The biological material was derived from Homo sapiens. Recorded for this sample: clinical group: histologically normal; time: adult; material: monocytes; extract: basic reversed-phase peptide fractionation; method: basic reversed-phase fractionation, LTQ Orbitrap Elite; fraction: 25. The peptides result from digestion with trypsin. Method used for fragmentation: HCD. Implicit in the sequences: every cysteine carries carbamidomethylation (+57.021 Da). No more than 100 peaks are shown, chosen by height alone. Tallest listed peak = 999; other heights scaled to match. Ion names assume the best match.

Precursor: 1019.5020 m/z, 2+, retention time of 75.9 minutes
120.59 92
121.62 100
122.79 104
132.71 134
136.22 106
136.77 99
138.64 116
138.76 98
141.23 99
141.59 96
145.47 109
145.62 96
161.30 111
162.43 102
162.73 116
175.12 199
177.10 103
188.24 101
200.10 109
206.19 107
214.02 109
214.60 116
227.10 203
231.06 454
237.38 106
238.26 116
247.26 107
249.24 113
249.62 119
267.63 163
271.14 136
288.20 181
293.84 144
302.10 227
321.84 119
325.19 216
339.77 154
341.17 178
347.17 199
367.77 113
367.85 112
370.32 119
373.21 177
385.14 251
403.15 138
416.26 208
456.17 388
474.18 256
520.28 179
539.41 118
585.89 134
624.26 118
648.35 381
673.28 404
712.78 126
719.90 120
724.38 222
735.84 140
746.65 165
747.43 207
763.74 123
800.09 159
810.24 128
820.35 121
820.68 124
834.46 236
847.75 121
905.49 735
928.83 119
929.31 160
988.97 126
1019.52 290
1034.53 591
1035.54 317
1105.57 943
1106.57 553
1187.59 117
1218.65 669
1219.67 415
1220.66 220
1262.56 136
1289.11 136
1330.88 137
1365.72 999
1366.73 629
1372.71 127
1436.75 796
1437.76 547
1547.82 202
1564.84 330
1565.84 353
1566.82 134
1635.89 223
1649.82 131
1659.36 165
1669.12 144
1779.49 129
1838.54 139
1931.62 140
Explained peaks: 175.12 y1, 288.20 y2, 416.26 y3, 648.35 y5, 747.43 y6, 834.46 y7, 905.49 y8, 1034.53 y9, 1105.57 y10, 1218.65 y11, 1365.72 y12, 1436.75 y13, 1564.84 y14, 231.06 b2, 302.10 b3, 403.15 b4, 474.18 b5, 673.28 b7, 820.35 b8, 385.14 b4-H2O, 456.17 b5-H2O, 200.10 internal-AQ, 271.14 internal-AQA, 347.17 internal-QAF, 1106.57 y10 M+1, 1366.73 y12 M+1, 1437.76 y13 M+1, 1565.84 y14 M+1
Peptide candidates:
1. N[Deamidated]DATAQAFLAEASVMTQLR, 0.99
Modified residues: deamidation on N1
Formula: C86H140N24O31S
Calculated mass: 2036.9837 Da
Error: +2.8 ppm
Explained intensity: 53%
Residues whose order the peaks leave open: N1-D2, M15-T16